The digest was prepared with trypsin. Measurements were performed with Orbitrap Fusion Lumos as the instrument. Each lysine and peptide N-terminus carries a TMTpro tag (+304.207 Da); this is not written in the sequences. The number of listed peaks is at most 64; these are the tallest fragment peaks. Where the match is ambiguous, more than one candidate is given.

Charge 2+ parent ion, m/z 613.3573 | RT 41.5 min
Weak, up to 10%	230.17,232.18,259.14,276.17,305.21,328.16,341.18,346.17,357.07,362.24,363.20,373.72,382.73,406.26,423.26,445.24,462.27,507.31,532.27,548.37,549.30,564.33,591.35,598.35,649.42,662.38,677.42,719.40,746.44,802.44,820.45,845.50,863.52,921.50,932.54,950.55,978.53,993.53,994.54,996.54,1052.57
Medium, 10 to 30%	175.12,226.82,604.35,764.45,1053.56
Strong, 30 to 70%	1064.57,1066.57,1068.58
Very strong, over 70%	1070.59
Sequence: TTGISVSTR, probability 99%
Chemical formula: C45[13C]7H93N13[15N]2O18 | Backbone bonds with an ion: 8 of 8 | Residues whose order the peaks leave open: none
Ion assignments:
ion	m/z
b5	764.45
y1	175.12
parent-H2O^2	604.35
b4	677.42
y8	820.45
b3	564.33
y7	719.40
b5-H2O	746.44
y3-NH3	346.17
b1	406.26
b7	950.55
y2-NH3	259.14
b6	863.52
b6-H2O	845.50
a4	649.42
b2	507.31
y3	363.20
y5	549.30
b7-H2O	932.54
y4	462.27
y6	662.38
y2	276.17
intact tag	305.21
y8-H2O	802.44
y4-NH3	445.24
y5-NH3	532.27